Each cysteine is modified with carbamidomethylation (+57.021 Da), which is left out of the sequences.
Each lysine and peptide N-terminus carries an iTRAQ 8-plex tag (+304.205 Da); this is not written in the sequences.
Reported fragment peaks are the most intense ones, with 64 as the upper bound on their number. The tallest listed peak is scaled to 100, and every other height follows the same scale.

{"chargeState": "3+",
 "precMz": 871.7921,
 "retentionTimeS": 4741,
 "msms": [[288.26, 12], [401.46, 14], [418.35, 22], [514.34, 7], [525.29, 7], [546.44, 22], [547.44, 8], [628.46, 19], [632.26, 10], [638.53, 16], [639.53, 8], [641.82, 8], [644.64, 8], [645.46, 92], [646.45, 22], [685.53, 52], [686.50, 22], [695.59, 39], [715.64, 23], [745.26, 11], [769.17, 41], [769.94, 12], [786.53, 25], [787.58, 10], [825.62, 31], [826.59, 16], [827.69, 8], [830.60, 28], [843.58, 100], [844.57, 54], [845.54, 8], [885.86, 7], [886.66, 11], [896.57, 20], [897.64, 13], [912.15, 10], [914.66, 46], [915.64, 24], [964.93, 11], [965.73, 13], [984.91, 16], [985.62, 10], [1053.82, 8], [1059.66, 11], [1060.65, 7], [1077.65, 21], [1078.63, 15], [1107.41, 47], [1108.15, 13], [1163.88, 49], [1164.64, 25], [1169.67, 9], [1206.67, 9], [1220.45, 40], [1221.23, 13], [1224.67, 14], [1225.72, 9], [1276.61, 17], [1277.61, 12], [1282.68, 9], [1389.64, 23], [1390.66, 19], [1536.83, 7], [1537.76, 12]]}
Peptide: IQVP[Oxidation]NCDEIFYAGTGNLLLR [leaning]
Precursor neutral mass: 2612.354 Da
Ion assignments: 288.26 [y(2)+], 401.46 [y(3)+], 514.34 [y(4)+], 628.46 [y(5)+], 685.53 [y(6)+], 786.53 [y(7)+], 843.58 [y(8)+], 1077.65 [y(10)+], 1224.67 [y(11)+], 418.35 [b(1)+], 546.44 [b(2)+], 645.46 [b(3)+], 1276.61 [b(8)+], 1389.64 [b(9)+], 695.59 [b(9)++], 1536.83 [b(10)+], 769.17 [b(10)++], 885.86 [b(12)++], 964.93 [b(14)++], 1107.41 [b(17)++], 1163.88 [b(18)++], 1220.45 [b(19)++], 896.57 [y(9)-H2O+], 1059.66 [y(10)-H2O+], 1206.67 [y(11)-H2O+], 914.66 [y(9)+ or b(13)++], 547.44 [b(2)+ isotope], 646.45 [b(3)+ isotope], 686.50 [y(6)+ isotope], 787.58 [y(7)+ isotope], 844.57 [y(8)+ isotope], 897.64 [y(9)-H2O+ isotope], 1078.63 [y(10)+ isotope], 1225.72 [y(11)+ isotope], 1277.61 [b(8)+ isotope], 1390.66 [b(9)+ isotope]

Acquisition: Derived from Rattus rattus. Proteins digested, iTRAQ 8-plex labelled, pooled, fractionated by liquid chromatography (fractions each run separately), analysed by LC-MS/MS on LTQ Orbitrap Velos. Sample details: material: INS-1E insulinoma cells; strain: INS-1E. Proteins were digested with trypsin. Instrument: LTQ Orbitrap Velos (fragmentation by CID). The fragment scans are low resolution (about ±0.5 m/z).